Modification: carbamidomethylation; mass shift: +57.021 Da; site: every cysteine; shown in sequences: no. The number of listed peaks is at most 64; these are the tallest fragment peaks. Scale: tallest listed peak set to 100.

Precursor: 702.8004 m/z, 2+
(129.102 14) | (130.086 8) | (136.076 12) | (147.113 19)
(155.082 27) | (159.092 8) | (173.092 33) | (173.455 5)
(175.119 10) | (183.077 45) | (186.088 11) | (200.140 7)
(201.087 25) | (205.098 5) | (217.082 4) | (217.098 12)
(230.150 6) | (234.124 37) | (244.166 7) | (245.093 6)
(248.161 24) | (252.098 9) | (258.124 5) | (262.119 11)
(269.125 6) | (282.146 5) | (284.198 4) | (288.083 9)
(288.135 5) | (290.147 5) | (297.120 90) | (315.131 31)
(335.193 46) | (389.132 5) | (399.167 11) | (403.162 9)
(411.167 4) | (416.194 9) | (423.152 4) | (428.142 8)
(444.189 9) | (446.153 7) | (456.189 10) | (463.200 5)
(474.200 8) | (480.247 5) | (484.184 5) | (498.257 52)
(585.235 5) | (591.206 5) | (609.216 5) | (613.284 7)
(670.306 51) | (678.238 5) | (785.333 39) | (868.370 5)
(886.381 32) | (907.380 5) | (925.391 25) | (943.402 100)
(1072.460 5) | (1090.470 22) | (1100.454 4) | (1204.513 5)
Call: EANFGTDGDYSTK
Certainty: confident, 99%
Modifications: none
Formula: C59H85N15O25
Calculated monoisotopic mass: 1403.5841 Da
Error: +1.5 ppm
Matched intensity: 78%
Cleavages seen: 11 of 12
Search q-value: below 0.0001
Protein match: Methionine--tRNA ligase (metG, Q8RE57)
Protein positions: 328-340
Species: Fusobacterium nucleatum
Observed mass: 1403.586 Da
Interpreted peaks: 147.113 y1, 248.161 y2, 335.193 y3, 498.257 y4, 613.284 y5, 670.306 y6, 785.333 y7, 886.381 y8, 943.402 y9, 1090.470 y10, 1204.513 y11, 201.087 b2, 315.131 b3, 129.102 y1-H2O, 130.086 y1-NH3, 230.150 y2-H2O, 480.247 y4-H2O, 868.370 y8-H2O, 925.391 y9-H2O, 463.200 y9-H2O++, 1072.460 y10-H2O, 183.077 b2-H2O, 297.120 b3-H2O, 444.189 b4-H2O, 173.092 a2, 186.088 internal-AN, 205.098 internal-FG, 217.082 internal-TD, 234.124 internal-NF-CO, 262.119 internal-NF, 288.083 internal-DGD, 389.132 internal-TDGD, 423.152 internal-GDYS, 136.076 Y immonium

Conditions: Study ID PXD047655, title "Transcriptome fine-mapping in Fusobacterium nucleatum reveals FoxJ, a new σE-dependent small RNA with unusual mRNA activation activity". Species sampled: Fusobacterium nucleatum subsp. nucleatum ATCC 23726. The study maps transcript 5' and 3' ends in Fusobacterium nucleatum and characterises FoxJ, a sigma E-dependent small RNA. Proteomics compared cells overexpressing FoxJ from a plasmid with empty-plasmid controls, by analysis of an excised SDS gel band and by label-free total proteome analysis. Sample conditions: strain: ATCC 23726; material: cells; genome: NZ_CP028109.1. The digesting enzyme was trypsin. These are HCD spectra acquired on Orbitrap Fusion.